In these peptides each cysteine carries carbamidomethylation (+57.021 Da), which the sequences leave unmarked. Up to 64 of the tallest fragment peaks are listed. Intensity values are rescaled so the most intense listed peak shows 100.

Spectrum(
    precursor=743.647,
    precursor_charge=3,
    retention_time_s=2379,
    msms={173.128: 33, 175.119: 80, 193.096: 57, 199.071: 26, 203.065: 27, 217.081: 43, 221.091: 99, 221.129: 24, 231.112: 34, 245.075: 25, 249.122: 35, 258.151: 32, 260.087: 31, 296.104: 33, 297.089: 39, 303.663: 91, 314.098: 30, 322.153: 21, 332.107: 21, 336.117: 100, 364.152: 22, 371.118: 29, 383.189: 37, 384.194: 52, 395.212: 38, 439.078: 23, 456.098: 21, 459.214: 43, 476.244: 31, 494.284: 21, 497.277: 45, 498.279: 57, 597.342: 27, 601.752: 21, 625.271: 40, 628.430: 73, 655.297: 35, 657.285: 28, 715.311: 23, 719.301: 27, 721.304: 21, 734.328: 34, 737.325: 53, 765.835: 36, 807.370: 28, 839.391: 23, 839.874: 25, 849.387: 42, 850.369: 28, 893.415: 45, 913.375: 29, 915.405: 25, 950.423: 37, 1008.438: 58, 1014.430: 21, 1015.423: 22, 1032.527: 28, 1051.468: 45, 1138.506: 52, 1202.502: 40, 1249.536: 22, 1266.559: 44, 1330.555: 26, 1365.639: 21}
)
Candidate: no reliable match

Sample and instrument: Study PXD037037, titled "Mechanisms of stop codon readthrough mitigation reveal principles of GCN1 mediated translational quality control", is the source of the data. Species in the dataset: Caenorhabditis elegans and Homo sapiens. The peptides come from proteins digested with trypsin. Instrument: Q Exactive HF, HCD.